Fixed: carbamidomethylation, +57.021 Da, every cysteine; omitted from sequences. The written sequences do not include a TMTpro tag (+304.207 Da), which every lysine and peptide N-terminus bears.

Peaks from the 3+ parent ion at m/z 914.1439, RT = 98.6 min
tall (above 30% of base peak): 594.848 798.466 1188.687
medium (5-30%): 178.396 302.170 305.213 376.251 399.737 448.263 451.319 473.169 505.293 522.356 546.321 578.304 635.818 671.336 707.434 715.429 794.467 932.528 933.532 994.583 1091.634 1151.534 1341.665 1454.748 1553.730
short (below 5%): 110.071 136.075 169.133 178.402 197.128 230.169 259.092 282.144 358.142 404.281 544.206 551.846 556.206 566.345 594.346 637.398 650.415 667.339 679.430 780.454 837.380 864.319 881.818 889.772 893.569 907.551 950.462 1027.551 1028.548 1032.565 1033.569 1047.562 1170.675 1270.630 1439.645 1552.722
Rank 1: AEPLT[Phospho]PMEDALPPSLSGQAK
Estimated confidence: 0.99
PTMs: phosphorylation on T5
Calculated monoisotopic mass: 2739.4051 Da
Precursor error: +1.7 ppm
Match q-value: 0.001
Order not shown by the fragments: P3-L4, T5-A10
Peak labels: 282.144 is internal PPS | 305.213 is intact tag | 358.142 is internal PME | 376.251 is b1 | 451.319 is y1 | 473.169 is internal PMED | 505.293 is b2 | 522.356 is y2 | 544.206 is internal PMEDA | 546.321 is y8 2+ | 594.848 is y9 2+ | 650.415 is y3 | 707.434 is y4 | 715.429 is b4 | 794.467 is y5 | 798.466 is b5-H3PO4 | 907.551 is y6 | 994.583 is y7 | 1091.634 is y8 | 1170.675 is y9-H2O | 1188.687 is y9 | 1270.630 is b9-H3PO4 | 1341.665 is b10-H3PO4 | 1439.645 is b10 | 1454.748 is b11-H3PO4 | 1552.722 is b11 | 1553.730 is b11 13C

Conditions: The sample was obtained from Homo sapiens. Experimental condition: extract: phosphopeptide enrichment (Fe-NTA). The enzyme used for digestion was trypsin. The measurements used Orbitrap Fusion Lumos as the mass spectrometer and HCD for fragmentation.